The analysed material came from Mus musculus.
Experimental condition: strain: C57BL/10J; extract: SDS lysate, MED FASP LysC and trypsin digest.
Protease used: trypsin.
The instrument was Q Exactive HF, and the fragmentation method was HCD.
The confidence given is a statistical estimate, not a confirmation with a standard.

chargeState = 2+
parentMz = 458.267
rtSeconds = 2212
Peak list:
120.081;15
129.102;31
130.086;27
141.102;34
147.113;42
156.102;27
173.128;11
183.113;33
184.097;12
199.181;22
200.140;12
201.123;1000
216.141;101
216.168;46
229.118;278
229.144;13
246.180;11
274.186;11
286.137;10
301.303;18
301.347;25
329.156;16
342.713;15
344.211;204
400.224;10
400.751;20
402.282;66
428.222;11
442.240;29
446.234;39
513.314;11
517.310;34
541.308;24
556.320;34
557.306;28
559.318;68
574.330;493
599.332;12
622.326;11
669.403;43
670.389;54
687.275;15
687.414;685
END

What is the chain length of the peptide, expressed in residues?
8 residues.

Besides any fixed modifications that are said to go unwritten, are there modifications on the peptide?
No, none to report.

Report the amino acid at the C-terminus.
K (lysine).

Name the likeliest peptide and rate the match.
DILGDRVK
Chance of being right: 99%
Runners-up: none

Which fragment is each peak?
129.102 = y1-H2O, 130.086 = y1-NH3, 147.113 = y1, 201.123 = a2, 229.118 = b2, 246.180 = y2, 286.137 = internal LGD, 329.156 = internal GDR, 344.211 = y6++, 400.751 = y7++, 402.282 = y3, 428.222 = internal GDRV, 442.240 = internal LGDR, 517.310 = y4, 556.320 = y5-H2O, 557.306 = y5-NH3, 574.330 = y5, 669.403 = y6-H2O, 670.389 = y6-NH3, 687.414 = y6

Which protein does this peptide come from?
Amine oxidase [flavin-containing] B (Maob, Q8BW75), residues 223 to 230.

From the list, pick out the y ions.
y1, y2, y3, y4, y5, y6 and y7.

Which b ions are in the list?
b2.

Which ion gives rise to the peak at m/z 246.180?
The signal at m/z 246.180 is annotated y2: the last 2 residues (VK), charge 1+.